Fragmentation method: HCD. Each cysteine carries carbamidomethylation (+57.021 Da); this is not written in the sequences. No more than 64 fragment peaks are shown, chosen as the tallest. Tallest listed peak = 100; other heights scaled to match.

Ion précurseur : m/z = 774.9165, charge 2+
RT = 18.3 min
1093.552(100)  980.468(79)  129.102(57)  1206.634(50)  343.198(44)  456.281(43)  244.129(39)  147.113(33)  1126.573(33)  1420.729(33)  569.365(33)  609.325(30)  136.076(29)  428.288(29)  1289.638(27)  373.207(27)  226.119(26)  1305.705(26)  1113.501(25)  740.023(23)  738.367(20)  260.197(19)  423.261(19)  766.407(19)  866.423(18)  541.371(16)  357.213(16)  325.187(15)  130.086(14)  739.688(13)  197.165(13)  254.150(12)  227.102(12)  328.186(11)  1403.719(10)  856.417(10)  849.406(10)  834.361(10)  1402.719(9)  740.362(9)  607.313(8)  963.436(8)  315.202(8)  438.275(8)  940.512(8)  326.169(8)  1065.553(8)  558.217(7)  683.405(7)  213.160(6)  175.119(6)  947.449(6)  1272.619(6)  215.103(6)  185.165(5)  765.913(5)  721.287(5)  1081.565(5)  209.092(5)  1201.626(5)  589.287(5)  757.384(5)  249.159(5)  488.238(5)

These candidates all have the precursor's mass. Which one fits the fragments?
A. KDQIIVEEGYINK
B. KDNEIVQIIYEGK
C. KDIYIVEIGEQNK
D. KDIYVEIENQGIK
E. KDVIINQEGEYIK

Choice E, KDVIINQEGEYIK. Matched b and y ions: 5 for A, 7 for B, 6 for C, 8 for D and 20 for E.

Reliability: 99%
Identified fragments:
- y9+, 1093.55
- y8+, 980.47
- y1-H2O+, 129.10
- y10+, 1206.63
- b3+, 343.20
- b4+, 456.28
- b2+, 244.13
- y1+, 147.11
- b10+, 1126.57
- y12+, 1420.73
- b5+, 569.37
- y5+, 609.33
- imm. Y, 136.08
- a4+, 428.29
- b11+, 1289.64
- b2-H2O+, 226.12
- y11+, 1305.71
- y6+, 738.37
- y2+, 260.20
- y3+, 423.26
- p-NH3++, 766.41
- y7+, 866.42
- a5+, 541.37
- b3-H2O+, 325.19
- y1-NH3+, 130.09
- b2-NH3+, 227.10
- int(DVI), 328.19
- b12+ isotope, 1403.72
- y7-NH3+, 849.41
- b12+, 1402.72
- y8-NH3+, 963.44
- a3+, 315.20
- b4-H2O+, 438.28
- b8+, 940.51
- b3-NH3+, 326.17
- b6+, 683.41
- int(VI), 213.16
- b11-NH3+, 1272.62
- int(DV), 215.10
- int(VI-CO), 185.17
- p-H2O++, 765.91